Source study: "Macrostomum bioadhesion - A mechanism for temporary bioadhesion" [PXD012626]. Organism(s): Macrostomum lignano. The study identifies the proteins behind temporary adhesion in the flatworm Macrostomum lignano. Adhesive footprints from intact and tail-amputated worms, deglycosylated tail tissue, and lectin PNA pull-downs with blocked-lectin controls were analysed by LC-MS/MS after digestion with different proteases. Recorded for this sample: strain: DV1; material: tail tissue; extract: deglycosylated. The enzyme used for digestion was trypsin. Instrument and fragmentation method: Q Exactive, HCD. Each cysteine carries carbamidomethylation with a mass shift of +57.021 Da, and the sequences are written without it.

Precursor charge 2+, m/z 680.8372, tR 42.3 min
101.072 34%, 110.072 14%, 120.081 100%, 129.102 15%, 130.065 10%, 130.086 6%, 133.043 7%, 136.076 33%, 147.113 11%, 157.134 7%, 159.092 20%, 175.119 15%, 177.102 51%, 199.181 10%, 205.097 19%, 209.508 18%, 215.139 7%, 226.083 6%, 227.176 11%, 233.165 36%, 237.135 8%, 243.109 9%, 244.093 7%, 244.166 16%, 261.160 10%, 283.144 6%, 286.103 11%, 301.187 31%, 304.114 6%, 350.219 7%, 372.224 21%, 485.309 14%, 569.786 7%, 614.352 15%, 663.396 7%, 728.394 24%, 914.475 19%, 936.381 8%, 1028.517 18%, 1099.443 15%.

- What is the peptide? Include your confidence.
  GFQNWNELAGPK
Certainty: firm, 99%

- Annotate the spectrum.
  147.113 -> y1, 244.166 -> y2, 301.187 -> y3, 372.224 -> y4, 485.309 -> y5, 614.352 -> y6, 728.394 -> y7, 914.475 -> y8, 1028.517 -> y9, 205.097 -> b2, 129.102 -> y1-H2O, 130.086 -> y1-NH3, 569.786 -> y10-H2O++, 177.102 -> a2, 226.083 -> internal NE-H2O, 243.109 -> internal QN, 244.093 -> internal NE, 101.072 -> imm(Q), 120.081 -> imm(F), 159.092 -> imm(W)

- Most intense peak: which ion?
  mz=120.081; ion=imm(F); description=the immonium ion of phenylalanine